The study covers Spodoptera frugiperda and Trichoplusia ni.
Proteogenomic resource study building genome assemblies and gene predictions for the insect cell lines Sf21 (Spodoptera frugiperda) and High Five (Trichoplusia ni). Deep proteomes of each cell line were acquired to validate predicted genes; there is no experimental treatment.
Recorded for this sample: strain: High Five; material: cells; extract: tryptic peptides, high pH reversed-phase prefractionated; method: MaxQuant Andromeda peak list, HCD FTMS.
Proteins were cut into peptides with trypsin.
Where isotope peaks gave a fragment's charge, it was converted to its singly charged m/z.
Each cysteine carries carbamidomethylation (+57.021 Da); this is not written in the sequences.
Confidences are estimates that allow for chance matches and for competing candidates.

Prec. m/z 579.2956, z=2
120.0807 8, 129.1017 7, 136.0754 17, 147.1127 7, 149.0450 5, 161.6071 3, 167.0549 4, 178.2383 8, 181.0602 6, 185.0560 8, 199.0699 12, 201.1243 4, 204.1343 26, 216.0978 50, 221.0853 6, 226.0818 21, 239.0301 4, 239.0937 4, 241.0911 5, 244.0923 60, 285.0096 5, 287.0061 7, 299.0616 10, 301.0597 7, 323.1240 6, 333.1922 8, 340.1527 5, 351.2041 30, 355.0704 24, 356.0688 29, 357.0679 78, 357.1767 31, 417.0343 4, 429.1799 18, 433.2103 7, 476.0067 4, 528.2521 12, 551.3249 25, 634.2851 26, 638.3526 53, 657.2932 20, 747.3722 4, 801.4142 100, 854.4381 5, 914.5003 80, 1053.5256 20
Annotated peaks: 147.1127 [y1+]; 204.1343 [y2+]; 351.2041 [y3+]; 551.3249 [y5+]; 638.3526 [y6+]; 801.4142 [y7+]; 914.5003 [y8+]; 244.0923 [b2+]; 357.1767 [b3+]; 129.1017 [y1-H2O+]; 333.1922 [y3-H2O+]; 226.0818 [b2-H2O+]; 340.1527 [b3-NH3+]; 216.0978 [a2+]; 201.1243 [internal-SL]; 120.0807 [imm F]; 136.0754 [imm Y]
ID: NELYSSLFGK [near certain]
Chemical formula: C53H80N12O17; Matched intensity: 60%; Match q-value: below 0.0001